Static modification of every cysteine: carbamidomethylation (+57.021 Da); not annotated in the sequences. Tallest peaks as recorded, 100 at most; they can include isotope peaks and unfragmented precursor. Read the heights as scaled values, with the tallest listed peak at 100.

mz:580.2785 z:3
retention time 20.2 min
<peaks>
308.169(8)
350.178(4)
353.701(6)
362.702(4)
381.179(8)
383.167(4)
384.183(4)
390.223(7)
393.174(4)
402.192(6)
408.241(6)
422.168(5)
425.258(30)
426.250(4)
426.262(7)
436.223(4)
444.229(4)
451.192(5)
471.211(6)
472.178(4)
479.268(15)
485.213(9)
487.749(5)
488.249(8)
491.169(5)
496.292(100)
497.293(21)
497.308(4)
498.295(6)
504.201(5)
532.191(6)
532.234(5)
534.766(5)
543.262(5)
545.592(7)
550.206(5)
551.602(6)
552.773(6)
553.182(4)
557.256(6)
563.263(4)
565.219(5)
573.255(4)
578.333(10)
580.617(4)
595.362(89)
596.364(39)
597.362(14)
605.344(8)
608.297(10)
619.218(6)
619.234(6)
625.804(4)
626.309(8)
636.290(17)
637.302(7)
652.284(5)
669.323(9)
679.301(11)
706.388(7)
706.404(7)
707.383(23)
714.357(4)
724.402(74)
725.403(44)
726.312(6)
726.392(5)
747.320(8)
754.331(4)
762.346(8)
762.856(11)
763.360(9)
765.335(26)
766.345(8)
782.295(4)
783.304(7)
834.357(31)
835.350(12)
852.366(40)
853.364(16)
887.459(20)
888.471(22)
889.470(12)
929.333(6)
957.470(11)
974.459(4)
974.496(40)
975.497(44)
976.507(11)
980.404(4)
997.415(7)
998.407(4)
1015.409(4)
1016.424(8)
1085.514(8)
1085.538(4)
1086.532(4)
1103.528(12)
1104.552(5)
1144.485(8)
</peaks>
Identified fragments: int. VAH at 308.17 | y6-H2O 2+ at 353.70 | y6 2+ at 362.70 | b7 2+ at 383.17 | b4-H2O at 384.18 | b4 at 402.19 | y3 at 425.26 | y3 M+1 at 426.26 | y7 2+ at 444.23 | b5-H2O at 471.21 | y4-NH3 at 479.27 | y8 2+ at 487.75 | y4 at 496.29 | y4 M+1 at 497.29 | y4 M+2 at 498.30 | y9-H2O 2+ at 543.26 | y5-NH3 at 578.33 | y5 at 595.36 | y5 M+1 at 596.36 | y5 M+2 at 597.36 | a6 at 608.30 | y10 2+ at 625.80 | b6 at 636.29 | y11 2+ at 669.32 | y6-H2O at 706.40 | y6-NH3 at 707.38 | y6 at 724.40 | y6 M+1 at 725.40 | b13 2+ at 726.31 | b7-H2O at 747.32 | y13 2+ at 762.35 | b7 at 765.34 | b7 M+1 at 766.35 | b8-H2O at 834.36 | b8 at 852.37 | b8 M+1 at 853.36 | y7 at 887.46 | y8-NH3 at 957.47 | y8 at 974.50 | y8 M+1 at 975.50 | y8 M+2 at 976.51 | b9-H2O at 997.42 | b9 at 1015.41 | y9-H2O at 1085.54 | y9-H2O M+1 at 1086.53 | y9 at 1103.53 | b10 at 1144.49
Best hit: SKGESFESYEVAHLR
Match confidence: near certain
Runners-up: none close
PTMs: none
Elemental formula: C76H115N21O26
Error: -10.7 ppm
Share of listed intensity explained: 72%
Backbone bonds with an ion: 11 of 14
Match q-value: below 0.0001

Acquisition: Protease used: trypsin. Spectra were acquired on timsTOF Pro.